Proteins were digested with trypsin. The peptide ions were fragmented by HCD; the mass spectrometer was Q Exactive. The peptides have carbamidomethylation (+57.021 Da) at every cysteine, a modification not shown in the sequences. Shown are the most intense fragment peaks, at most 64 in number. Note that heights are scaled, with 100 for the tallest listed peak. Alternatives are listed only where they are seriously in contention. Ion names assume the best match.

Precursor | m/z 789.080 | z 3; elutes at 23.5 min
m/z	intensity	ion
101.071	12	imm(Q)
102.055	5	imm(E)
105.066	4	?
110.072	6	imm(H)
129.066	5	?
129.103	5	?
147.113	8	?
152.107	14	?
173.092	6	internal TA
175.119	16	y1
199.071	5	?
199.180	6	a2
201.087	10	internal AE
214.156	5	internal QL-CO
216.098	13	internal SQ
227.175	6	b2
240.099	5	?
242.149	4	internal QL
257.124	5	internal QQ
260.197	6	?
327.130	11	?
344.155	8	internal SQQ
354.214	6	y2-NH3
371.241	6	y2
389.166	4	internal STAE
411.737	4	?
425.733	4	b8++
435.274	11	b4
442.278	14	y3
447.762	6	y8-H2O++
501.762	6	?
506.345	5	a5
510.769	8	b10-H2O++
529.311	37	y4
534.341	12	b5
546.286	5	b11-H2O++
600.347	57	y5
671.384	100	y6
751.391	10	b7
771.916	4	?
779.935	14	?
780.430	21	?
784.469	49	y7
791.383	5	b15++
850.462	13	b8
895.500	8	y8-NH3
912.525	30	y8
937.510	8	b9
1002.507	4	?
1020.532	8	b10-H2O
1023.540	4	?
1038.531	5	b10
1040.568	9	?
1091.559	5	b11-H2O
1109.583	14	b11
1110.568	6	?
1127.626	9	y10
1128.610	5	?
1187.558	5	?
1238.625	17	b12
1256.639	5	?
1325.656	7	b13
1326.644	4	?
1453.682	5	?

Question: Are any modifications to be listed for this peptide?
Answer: Yes. On the peptide: crotonylation on K21.

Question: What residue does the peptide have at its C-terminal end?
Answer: R (arginine).

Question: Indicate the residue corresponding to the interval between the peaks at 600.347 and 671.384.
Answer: Spacing 71.037 -> alanine (A), residue mass 71.037.

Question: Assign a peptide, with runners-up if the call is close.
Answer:
1. LIAHVGCVSTAESQQLAASAK[+68.0262]R, probability 99%

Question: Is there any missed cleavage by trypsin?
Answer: No missed sites.

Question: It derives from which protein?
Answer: N-acetylneuraminate lyase (nanA, P0A6L5), residues 76 to 97.

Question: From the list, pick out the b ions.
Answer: b2, b4, b5, b7, b8, b9, b10, b11, b12, b13 and b15.